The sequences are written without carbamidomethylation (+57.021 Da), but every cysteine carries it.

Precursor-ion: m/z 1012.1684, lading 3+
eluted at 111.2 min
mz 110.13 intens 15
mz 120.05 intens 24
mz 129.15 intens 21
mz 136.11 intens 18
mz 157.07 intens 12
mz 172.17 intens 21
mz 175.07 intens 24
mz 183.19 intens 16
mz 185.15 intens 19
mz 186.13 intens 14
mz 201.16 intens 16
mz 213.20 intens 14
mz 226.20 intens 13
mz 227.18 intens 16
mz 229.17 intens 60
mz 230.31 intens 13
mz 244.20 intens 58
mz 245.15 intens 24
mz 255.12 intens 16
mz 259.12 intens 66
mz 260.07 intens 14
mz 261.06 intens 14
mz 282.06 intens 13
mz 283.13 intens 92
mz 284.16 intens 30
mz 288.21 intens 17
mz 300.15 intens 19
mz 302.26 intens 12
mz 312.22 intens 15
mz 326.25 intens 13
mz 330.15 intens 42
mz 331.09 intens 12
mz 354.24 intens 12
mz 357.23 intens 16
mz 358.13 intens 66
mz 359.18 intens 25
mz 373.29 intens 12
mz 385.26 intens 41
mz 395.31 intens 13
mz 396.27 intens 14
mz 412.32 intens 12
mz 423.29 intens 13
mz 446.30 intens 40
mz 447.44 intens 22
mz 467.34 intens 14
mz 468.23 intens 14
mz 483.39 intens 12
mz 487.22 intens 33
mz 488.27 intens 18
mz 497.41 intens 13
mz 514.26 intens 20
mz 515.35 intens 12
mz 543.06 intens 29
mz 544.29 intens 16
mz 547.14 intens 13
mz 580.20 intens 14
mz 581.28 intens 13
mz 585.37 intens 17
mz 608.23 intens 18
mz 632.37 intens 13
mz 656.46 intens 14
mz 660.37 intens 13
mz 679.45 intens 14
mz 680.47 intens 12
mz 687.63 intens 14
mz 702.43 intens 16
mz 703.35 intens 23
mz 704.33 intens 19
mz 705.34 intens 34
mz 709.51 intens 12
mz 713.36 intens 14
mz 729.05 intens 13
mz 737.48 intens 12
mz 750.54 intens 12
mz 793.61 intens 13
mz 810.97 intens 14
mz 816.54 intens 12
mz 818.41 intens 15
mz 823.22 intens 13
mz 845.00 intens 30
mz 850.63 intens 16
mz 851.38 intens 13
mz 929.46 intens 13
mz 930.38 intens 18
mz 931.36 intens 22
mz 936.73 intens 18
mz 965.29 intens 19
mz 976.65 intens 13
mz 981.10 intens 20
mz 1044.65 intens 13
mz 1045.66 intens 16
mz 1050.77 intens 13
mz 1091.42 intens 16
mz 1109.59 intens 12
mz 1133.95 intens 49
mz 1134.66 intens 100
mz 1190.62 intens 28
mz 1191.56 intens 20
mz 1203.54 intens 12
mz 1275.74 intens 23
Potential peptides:
- (pyro)-QM(ox)VEPGQPALNAIAEHFGSELIAADGTLR, strong, 90%
Explained intensity: 26%
Cleavages seen: 11 of 28
Precursor neutral mass: 3033.483 Da
Fragment matches: Imm-H = 110.13, Imm-F = 120.05, y1-H2O = 157.07, y1 = 175.07, b4²⁺ = 244.20, b2 = 259.12, y2 = 288.21, a3 = 330.15, b3 = 358.13, b7²⁺ = 385.26, y4 = 446.30, b4 = 487.22, y6 = 632.37, y7 = 703.35, y8 = 816.54, y9 = 929.46, y22²⁺ = 1133.95

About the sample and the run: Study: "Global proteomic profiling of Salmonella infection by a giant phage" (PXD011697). Recorded for this sample: organism: Salmonella enterica serovar Typhimurium; material: cells; medium: M9CA medium with glucose. Protease: trypsin. Recorded on Orbitrap Fusion Lumos. Fragment tolerance: 0.5 m/z.